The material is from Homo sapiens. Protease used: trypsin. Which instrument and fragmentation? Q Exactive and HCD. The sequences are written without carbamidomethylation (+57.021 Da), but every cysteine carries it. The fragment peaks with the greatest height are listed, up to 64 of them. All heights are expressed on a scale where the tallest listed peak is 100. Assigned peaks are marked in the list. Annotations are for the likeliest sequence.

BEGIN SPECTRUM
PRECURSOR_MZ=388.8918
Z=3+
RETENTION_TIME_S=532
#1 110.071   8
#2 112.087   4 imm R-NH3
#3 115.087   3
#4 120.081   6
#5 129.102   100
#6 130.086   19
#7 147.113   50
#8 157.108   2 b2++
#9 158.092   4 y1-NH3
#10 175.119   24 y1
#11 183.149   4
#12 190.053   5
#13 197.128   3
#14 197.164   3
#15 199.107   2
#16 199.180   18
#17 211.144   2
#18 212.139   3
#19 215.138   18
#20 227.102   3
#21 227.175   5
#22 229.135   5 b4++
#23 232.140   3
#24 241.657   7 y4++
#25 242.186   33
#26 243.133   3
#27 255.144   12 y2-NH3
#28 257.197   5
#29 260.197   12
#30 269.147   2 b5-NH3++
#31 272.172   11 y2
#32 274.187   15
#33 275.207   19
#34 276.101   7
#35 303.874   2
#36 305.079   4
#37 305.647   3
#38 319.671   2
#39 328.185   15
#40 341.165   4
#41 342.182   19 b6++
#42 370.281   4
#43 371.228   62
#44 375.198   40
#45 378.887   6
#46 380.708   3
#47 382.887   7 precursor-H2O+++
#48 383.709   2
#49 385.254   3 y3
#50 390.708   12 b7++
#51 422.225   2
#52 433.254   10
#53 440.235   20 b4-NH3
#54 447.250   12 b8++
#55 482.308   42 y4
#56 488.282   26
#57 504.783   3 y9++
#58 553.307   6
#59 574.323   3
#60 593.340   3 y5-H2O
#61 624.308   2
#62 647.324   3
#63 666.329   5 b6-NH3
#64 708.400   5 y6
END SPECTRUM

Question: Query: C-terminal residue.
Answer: Arginine (R)

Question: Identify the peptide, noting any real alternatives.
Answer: RRGSPEPLPR - 99%